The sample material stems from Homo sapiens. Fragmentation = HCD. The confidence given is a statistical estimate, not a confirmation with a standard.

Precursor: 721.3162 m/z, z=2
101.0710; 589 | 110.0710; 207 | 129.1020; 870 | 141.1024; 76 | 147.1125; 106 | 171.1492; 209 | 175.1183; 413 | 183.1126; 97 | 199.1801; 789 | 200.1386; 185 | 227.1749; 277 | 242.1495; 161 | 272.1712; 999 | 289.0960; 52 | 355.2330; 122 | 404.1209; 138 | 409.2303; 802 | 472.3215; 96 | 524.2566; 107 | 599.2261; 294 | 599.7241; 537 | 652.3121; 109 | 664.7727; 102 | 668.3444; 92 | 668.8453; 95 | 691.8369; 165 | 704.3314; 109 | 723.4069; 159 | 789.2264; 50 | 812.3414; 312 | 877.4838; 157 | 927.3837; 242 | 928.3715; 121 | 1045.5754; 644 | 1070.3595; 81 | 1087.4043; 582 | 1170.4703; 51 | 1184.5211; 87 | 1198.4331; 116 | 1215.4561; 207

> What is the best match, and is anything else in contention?
LLQC(+57.02)DC(+57.02)QDHPR, probability 99%

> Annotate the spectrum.
101.0710 [Q immonium], 110.0710 [H immonium], 175.1183 [y1], 199.1801 [a2], 227.1749 [b2], 242.1495 [int(LQ)], 272.1712 [y2], 289.0960 [int(QC(+57.02))], 355.2330 [b3], 404.1209 [int(QC(+57.02)D)], 409.2303 [y3], 524.2566 [y4], 599.2261 [y9-H2O++], 599.7241 [y9-NH3++], 652.3121 [y5], 664.7727 [y10++], 812.3414 [y6], 927.3837 [y7], 1087.4043 [y8], 1170.4703 [b9], 1198.4331 [y9-NH3], 1215.4561 [y9]

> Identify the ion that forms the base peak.
m/z 272.1712, ion y2, the last 2 residues (PR), charge 1+.

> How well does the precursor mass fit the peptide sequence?
The computed m/z is 721.3192; the error is therefore -4.1 ppm.

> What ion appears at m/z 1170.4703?
m/z 1170.4703 = b9; the first 9 residues (LLQCDCQDH), charge 1+.